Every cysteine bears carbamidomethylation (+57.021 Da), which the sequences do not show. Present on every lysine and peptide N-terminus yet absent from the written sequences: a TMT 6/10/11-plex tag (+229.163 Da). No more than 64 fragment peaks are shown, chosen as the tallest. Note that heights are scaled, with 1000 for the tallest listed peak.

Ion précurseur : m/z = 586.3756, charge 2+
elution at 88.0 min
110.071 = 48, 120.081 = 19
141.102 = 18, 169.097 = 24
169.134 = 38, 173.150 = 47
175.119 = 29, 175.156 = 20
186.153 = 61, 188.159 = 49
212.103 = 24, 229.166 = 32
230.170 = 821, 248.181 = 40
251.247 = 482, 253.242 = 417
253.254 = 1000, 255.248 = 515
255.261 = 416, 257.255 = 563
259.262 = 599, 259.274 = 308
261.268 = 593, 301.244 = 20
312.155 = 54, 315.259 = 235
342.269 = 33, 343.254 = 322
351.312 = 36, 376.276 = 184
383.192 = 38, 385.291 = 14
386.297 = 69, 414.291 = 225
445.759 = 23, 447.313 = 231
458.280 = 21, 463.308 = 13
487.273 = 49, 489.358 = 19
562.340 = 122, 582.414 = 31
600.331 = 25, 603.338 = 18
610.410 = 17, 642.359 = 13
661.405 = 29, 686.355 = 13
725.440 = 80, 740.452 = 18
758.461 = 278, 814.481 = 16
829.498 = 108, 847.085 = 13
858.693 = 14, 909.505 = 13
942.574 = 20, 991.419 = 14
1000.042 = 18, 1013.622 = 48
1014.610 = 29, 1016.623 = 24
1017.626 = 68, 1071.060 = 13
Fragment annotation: 376.276 -> y1; 447.313 -> y2; 562.340 -> y3; 661.405 -> y4; 758.461 -> y5; 829.498 -> y6; 343.254 -> b1; 414.291 -> b2; 610.410 -> b4; 725.440 -> b5; 740.452 -> y5-H2O; 315.259 -> a1; 386.297 -> a2; 582.414 -> a4; 312.155 -> internal-PVD; 383.192 -> internal-APVD; 230.170 -> cleaved tag
Top candidate: LAPVDAK
Reliability: almost certain, 99%
Not ruled out: none found
Formula: C48[13C]8H96N10[15N]2O14 | Monoisotopic mass: 1170.7378 Da | Explained intensity: 33% | Cleavages seen: 6 of 6 | From protein: Dynein light intermediate chain, axonemal (MGAL_10B056931, A0A8B6HSL7) | Location: 53-59 | Taxon: Mytilus galloprovincialis | Order taken from the database: none

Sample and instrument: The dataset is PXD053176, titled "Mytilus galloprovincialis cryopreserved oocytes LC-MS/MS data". The sample was taken from Mytilus galloprovincialis. Digest: trypsin. Source instrument: LTQ Orbitrap Elite.